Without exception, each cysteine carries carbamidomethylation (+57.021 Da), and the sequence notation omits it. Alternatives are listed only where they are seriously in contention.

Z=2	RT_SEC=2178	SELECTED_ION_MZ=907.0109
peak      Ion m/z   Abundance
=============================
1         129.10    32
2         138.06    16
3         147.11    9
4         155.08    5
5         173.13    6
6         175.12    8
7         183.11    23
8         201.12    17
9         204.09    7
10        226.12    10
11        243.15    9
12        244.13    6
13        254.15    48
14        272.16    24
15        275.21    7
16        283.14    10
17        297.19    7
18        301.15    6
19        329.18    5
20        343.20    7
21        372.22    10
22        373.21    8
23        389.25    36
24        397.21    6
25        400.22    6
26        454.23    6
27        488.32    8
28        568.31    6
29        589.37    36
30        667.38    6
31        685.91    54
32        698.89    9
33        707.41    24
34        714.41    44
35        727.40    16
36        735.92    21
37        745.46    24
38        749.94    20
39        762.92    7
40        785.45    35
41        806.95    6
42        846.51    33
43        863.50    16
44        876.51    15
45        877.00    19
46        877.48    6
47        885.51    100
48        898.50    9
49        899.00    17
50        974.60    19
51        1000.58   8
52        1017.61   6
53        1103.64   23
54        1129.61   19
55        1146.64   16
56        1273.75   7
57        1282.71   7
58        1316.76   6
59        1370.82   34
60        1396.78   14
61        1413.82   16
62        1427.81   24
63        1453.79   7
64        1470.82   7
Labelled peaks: y1 +K = 147.11; y2 +K = 275.21; y3 +N = 389.25; y4 +V = 488.32; y5 +T = 589.37; y7 +GV = 745.46; y8 +T = 846.51; y9 +K(+43.01) = 1017.61; y10 +E = 1146.64; y12 +GL = 1316.76; y13 +P = 1413.82; y13^2 = 707.41; y14 +G = 1470.82; y14^2 = 735.92; y16^2 +AA = 806.95; b2 +VT = 201.12; b3 +A = 272.16; b4 +A = 343.20; b5 +G = 400.22; b8 +PGL = 667.38; y1-18 = 129.10; y3-17 = 372.22; y9-17 = 1000.58; y10-17 = 1129.61; y13-17 = 1396.78; y13-17^2 = 698.89; y14-17 = 1453.79; y14-17^2 = 727.40; y15-17^2 = 762.92; b2-18 = 183.11; b3-18 = 254.15; a2 = 173.13; precursor-17^2 = 898.50; internal GP = 155.08; internal AGP = 226.12; internal NK = 243.15; internal TAA = 244.13; internal AGPG = 283.14; internal EK(+43.01) = 301.15; internal PGLE = 397.21; internal PGLEK(+43.01) = 568.31; precursor-17^2+i = 899.00
Assignment: VTAAGPGLEK(+43.01)TGVTVNKK
Chance of being right: 0.90
Alternatives: nothing close
Formula: C78H137N23O26
Calculated monoisotopic mass: 1812.0105 Da
Intensity explained: 55%
Cleavages seen: 14 of 17
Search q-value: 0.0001
Source protein: Uncharacterized protein (DPMN_118122, A0A9D4JN80)
Protein's organism: Dreissena polymorpha
Measured neutral mass: 1812.007 Da
Order not fixed by the main ion series: V1-T2, G7-L8, G12-V13

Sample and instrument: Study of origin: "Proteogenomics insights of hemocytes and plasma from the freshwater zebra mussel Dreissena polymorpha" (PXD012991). Species sampled: Dreissena polymorpha. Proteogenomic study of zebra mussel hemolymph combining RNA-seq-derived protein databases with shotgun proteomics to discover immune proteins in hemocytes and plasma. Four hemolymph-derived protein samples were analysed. Protein digestion was performed with trypsin. Instrument: Q Exactive.